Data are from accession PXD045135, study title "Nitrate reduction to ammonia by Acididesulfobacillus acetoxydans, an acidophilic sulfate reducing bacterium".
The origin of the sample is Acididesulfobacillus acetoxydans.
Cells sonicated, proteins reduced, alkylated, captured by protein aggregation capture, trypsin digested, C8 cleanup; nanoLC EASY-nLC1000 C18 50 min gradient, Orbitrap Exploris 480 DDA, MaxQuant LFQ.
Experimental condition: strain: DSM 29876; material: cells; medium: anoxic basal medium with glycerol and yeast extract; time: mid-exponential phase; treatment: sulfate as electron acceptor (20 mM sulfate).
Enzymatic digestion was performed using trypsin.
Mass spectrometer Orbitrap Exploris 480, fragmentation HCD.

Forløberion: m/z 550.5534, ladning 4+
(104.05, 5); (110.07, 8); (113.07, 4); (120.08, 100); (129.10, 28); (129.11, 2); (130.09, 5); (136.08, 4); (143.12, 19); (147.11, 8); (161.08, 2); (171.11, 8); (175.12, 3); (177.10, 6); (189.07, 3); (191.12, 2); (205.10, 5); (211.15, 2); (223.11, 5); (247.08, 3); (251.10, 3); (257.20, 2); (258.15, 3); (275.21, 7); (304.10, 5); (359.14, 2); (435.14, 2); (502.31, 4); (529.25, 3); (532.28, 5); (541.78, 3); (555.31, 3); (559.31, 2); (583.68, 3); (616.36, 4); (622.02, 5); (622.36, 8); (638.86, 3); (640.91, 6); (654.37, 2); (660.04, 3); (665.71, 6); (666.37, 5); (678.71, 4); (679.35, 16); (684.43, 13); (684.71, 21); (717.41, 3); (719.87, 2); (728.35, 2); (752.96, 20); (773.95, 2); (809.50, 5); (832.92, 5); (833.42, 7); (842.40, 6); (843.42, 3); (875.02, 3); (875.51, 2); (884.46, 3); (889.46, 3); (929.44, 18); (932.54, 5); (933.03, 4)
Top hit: FGMDMIHSPNRLTTPLIKK
Confidence: 99%
Chemical formula: C98H163N27O26S2
Precursor mass error: +6.4 ppm
Matched intensity: 64%
Bonds covered: 10 of 18
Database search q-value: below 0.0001
Protein: NADH-quinone oxidoreductase subunit G 2 (DEACI_0614, A0A8S0VWC8)
Protein positions: 268-286
Neutral mass: 2198.184 Da
Order taken from the database: P9-I17
Peak labels: y1 = 147.11, y2 = 275.21, y11 2+ = 640.91, y12 2+ = 684.43, y13 2+ = 752.96, y13 3+ = 502.31, y14 2+ = 809.50, y15 2+ = 875.02, y15 3+ = 583.68, y16 2+ = 932.54, y16 3+ = 622.02, y17 3+ = 665.71, y18 3+ = 684.71, b2 = 205.10, y1-H2O = 129.10, y1-NH3 = 130.09, y2-H2O = 257.20, a2 = 177.10, internal GM-CO = 161.08, internal GM = 189.07, internal PL = 211.15, internal MD = 247.08, internal GMD = 304.10, internal GMDM = 435.14, imm M = 104.05, imm H = 110.07, imm F = 120.08, imm R = 129.11, y16 3+ isotope = 622.36
Likely co-fragmented peptide: GISYFEVER/2 at m/z 550.28, with b2 = 171.11, y1 = 175.12, b3 = 258.15, y4 = 532.28, y5 = 679.35, y7 = 929.44